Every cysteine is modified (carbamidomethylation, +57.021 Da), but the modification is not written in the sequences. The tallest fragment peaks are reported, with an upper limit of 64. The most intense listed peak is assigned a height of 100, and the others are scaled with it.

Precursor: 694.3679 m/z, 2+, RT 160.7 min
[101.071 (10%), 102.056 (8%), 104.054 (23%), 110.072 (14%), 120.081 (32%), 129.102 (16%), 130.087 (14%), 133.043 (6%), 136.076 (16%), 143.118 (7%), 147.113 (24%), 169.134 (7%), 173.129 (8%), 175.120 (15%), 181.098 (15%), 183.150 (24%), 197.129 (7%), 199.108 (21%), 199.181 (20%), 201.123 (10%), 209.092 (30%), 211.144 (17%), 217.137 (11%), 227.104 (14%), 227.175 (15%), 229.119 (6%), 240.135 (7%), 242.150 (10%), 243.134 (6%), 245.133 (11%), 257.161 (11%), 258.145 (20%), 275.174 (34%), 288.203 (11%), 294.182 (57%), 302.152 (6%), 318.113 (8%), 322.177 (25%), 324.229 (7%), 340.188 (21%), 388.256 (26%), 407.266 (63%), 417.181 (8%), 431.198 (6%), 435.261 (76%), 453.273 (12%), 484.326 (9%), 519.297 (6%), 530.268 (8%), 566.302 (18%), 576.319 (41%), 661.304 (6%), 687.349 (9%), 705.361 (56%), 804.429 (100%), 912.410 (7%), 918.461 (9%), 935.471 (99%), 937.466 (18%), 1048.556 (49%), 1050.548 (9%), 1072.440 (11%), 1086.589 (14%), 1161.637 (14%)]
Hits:
* EPILMVEGMLQK	90%
* EPLLMVEGMLQK	5%
The I/L forms fit the peaks equally well.
PTMs: none; Elemental formula: C61H106N14O18S2; Calculated mass: 1386.7251 Da; Error: -2.8 ppm; Bonds covered: 10 of 11; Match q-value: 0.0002; Observed mass: 1386.721 Da; Stretches of unproven order: E1-P2
Peak assignments (top candidate): y7 (804.429); y8 (935.471); b4-H2O (435.261); y6 (705.361); y9 (1048.556); y5 (576.319); y2 (275.174); b2-H2O (209.092); y3 (388.256); b3-H2O (322.177); y1 (147.113); internal PI-CO (183.150); imm(M) (104.054); b3 (340.188); a2 (199.108); y2-NH3 (258.145); internal IL-CO (199.181); b5-H2O (566.302); internal PI (211.144); y1-H2O (129.102); internal IL (227.175); y10 (1161.637); b2 (227.104); y1-NH3 (130.087); b4 (453.273); y2-H2O (257.161); internal LM-CO (217.137); internal LM (245.133); imm(Q) (101.071); internal LQ (242.150); internal VE-CO (201.123); y6-H2O (687.349); internal MVEG (417.181); a1 (102.056); internal EGM (318.113); internal PIL (324.229); internal VE (229.119); internal EGML (431.198); internal GML (302.152); y4 (519.297)

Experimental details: Sample conditions: organism: Gallus gallus; fraction: high-pH fraction 7. Enzyme used for proteolysis: trypsin. Peptides were fragmented with HCD and the spectra were recorded on Q Exactive.